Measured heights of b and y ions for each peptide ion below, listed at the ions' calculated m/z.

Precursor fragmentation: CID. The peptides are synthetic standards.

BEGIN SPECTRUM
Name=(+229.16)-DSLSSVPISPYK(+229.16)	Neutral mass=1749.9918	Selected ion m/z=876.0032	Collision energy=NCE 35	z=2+
m/z:345.20, int:5.0, label:b(1); m/z:376.28, int:8.0, label:y(1); m/z:432.23, int:4.0, label:b(2); m/z:516.82, int:3.0, label:y(7)++; m/z:539.34, int:2.0, label:y(2);
m/z:545.31, int:6.0, label:b(3); m/z:603.85, int:1.0, label:y(9)++; m/z:632.35, int:7.0, label:b(4); m/z:636.39, int:30.0, label:y(3); m/z:719.38, int:28.0, label:b(5);
m/z:723.42, int:23.0, label:y(4); m/z:818.45, int:51.0, label:b(6); m/z:836.51, int:2.0, label:y(5); m/z:915.50, int:5.0, label:b(7); m/z:933.56, int:100.0, label:y(6);
m/z:1028.58, int:9.0, label:b(8); m/z:1032.63, int:7.0, label:y(7); m/z:1115.61, int:9.0, label:b(9); m/z:1119.66, int:6.0, label:y(8); m/z:1206.69, int:8.0, label:y(9);
m/z:1319.78, int:1.0, label:y(10); m/z:1375.73, int:2.0, label:b(11); m/z:1406.81, int:5.0, label:y(11)
END SPECTRUM

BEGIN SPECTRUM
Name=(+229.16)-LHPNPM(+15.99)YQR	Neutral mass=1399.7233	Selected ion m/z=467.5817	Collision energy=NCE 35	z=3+
m/z:175.12, int:3.0, label:y(1); m/z:240.66, int:2.0, label:b(2)++; m/z:289.19, int:2.0, label:b(3)++; m/z:303.18, int:2.0, label:y(2); m/z:343.25, int:11.0, label:b(1);
m/z:346.21, int:82.0, label:b(4)++; m/z:355.67, int:32.0, label:y(5)++; m/z:394.73, int:3.0, label:b(5)++; m/z:412.69, int:3.0, label:y(6)++; m/z:461.22, int:24.0, label:y(7)++;
m/z:480.31, int:100.0, label:b(2); m/z:529.75, int:1.0, label:y(8)++; m/z:549.78, int:2.0, label:b(7)++; m/z:577.37, int:2.0, label:b(3); m/z:613.28, int:3.0, label:y(4);
m/z:691.41, int:14.0, label:b(4); m/z:710.33, int:81.0, label:y(5); m/z:824.37, int:2.0, label:y(6)
END SPECTRUM

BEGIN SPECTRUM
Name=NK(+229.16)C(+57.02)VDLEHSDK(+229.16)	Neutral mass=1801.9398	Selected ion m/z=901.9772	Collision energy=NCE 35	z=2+
m/z:376.28, int:30.0, label:y(1); m/z:491.30, int:2.0, label:y(2); m/z:544.78, int:10.0, label:b(7)++; m/z:586.31, int:2.0, label:y(8)++; m/z:656.83, int:2.0, label:b(9)++;
m/z:666.33, int:3.0, label:y(9)++; m/z:714.34, int:46.0, label:b(10)++; m/z:715.39, int:6.0, label:y(4); m/z:731.41, int:3.0, label:b(4); m/z:844.44, int:100.0, label:y(5);
m/z:844.96, int:44.0, label:y(10)++; m/z:846.43, int:11.0, label:b(5); m/z:959.52, int:2.0, label:b(6); m/z:1088.56, int:3.0, label:b(7); m/z:1312.65, int:2.0, label:b(9);
m/z:1331.65, int:5.0, label:y(9); m/z:1427.68, int:10.0, label:b(10)
END SPECTRUM